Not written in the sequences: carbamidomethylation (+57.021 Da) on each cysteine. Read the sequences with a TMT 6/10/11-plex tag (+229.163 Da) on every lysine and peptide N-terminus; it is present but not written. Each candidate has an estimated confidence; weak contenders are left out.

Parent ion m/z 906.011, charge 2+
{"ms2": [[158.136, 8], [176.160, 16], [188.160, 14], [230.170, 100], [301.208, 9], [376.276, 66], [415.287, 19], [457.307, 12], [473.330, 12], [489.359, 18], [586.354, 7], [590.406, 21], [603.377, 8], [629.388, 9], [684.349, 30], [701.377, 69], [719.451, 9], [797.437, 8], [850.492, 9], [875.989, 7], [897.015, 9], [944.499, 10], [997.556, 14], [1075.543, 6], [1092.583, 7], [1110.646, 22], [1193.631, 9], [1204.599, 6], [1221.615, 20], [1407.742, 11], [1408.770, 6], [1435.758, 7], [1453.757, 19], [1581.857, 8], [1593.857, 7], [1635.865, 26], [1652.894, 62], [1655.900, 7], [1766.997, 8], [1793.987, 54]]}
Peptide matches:
1. AREDIFMETLK - near certain, 99%
Formula: C75[13C]8H137N17[15N]2O23S; Monoisotopic mass: 1810.0065 Da; Share of listed intensity explained: 60%; Bond coverage: 10 of 10; From protein: Zinc-alpha-2-glycoprotein (AZGP1, P25311); Order not fixed by the main ion series: none
Fragment ions:
230.170: intact tag
301.208: b1
376.276: y1
457.307: b2
489.359: y2
586.354: b3
590.406: y3
684.349: b4-NH3
701.377: b4
719.451: y4
797.437: b5-NH3
850.492: y5
897.015: precursor-H2O++
944.499: b6-NH3
997.556: y6
1075.543: b7-NH3
1092.583: b7
1110.646: y7
1204.599: b8-NH3
1221.615: b8
1435.758: b10

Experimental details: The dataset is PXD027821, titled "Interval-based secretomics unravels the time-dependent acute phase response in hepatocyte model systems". This sample is of Homo sapiens origin. Protease for the digest: trypsin. The spectra were recorded on Q Exactive.